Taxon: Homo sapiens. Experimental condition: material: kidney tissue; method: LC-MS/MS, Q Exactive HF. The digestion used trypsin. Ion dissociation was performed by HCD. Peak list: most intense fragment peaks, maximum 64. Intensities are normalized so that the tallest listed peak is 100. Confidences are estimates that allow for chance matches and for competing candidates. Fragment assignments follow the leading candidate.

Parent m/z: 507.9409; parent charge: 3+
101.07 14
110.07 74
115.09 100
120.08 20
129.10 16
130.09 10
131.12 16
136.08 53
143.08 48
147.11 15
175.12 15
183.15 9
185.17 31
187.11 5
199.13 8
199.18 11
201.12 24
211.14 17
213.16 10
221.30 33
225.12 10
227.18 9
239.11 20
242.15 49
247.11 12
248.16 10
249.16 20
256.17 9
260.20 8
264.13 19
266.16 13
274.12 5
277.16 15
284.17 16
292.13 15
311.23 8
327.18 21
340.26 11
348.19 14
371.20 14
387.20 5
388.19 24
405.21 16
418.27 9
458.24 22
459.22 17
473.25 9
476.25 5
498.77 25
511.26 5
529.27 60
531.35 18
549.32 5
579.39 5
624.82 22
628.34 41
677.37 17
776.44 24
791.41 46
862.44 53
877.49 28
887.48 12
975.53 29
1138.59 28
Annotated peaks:
ion	m/z
y1	147.11
y2	284.17
y3	371.20
y4	458.24
y5	529.27
y6	628.34
y7	791.41
y8	862.44
y9	975.53
y10	1138.59
b1	143.08
b2	256.17
y1-H2O	129.10
y1-NH3	130.09
y2-H2O	266.16
y5-H2O	511.26
y7-H2O^2	387.20
y11-H2O^2	624.82
a1	115.09
internal IQ	242.15
internal YL-CO	249.16
internal QY-CO	264.13
internal YL	277.16
internal QY	292.13
internal YLA	348.19
internal IQY	405.21
internal QYLA	476.25
imm. Q	101.07
imm. H	110.07
imm. Y	136.08
Putative peptide: [Carbamyl]-VIQYLAYVASSHK (99%)
Modifications: carbamylation on the N-terminus
Monoisotopic mass: 1520.7987 Da
Precursor mass error: +1.4 ppm
Share of listed intensity explained: 63%
Cleavages seen: 12 of 12
Source protein: Myosin-9 (MYH9, P35579)